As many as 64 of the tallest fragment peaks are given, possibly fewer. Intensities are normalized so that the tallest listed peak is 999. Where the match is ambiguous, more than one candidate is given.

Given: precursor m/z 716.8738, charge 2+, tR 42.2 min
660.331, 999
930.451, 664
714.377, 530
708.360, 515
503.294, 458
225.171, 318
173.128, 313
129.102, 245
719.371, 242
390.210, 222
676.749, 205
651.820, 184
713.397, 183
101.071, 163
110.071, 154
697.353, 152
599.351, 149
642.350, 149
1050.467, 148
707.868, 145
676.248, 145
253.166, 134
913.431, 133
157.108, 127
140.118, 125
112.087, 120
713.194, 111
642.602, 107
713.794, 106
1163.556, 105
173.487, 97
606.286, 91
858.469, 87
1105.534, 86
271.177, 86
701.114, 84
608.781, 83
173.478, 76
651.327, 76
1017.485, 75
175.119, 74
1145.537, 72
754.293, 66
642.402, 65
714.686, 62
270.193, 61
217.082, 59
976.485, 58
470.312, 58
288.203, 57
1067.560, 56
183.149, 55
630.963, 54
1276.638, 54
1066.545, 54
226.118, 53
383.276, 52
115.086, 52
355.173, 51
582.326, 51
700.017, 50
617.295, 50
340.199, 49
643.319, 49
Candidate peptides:
#1 RLLSEDTDSQRL (almost certain, 99%)
Mods: none
Elemental formula: C58H101N19O23
Error: +0.9 ppm
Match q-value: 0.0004
Protein match: Transcription factor E2F1 (E2F1, Q01094)
Position in protein: 232-243
Precursor neutral mass: 1431.733 Da
Peak identities:
mz,ion
288.203,y(2)
503.294,y(4)
719.371,y(6)
1050.467,y(9)
1163.556,y(10)
1276.638,y(11)
270.193,b(2)
383.276,b(3)
470.312,b(4)
599.351,b(5)
714.377,b(6)
930.451,b(8)
1017.485,b(9)
1145.537,b(10)
651.327,b(11)(2+)
271.177,y(2)-NH3
253.166,b(2)-NH3
582.326,b(5)-NH3
697.353,b(6)-NH3
913.431,b(8)-NH3
707.868,precursor-H2O(2+)
708.360,precursor-NH3(2+)
217.082,int. SE
101.071,immonium Q
112.087,immonium R-NH3

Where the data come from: Sampled organism(s): Homo sapiens. Sample details: run type: fraction series; strain: SK-N-MC expressing HLA-A*02:01; material: cells; health: Ewing sarcoma; treatment: interferon gamma; dose: 100 IU/mL; time: 24 h; extract: HLA class I peptides (bb7.2 immunoprecipitation); fraction: 6. Take into account that no protease digestion was applied to these peptides. Fragmentation by HCD; spectra measured on Orbitrap Fusion.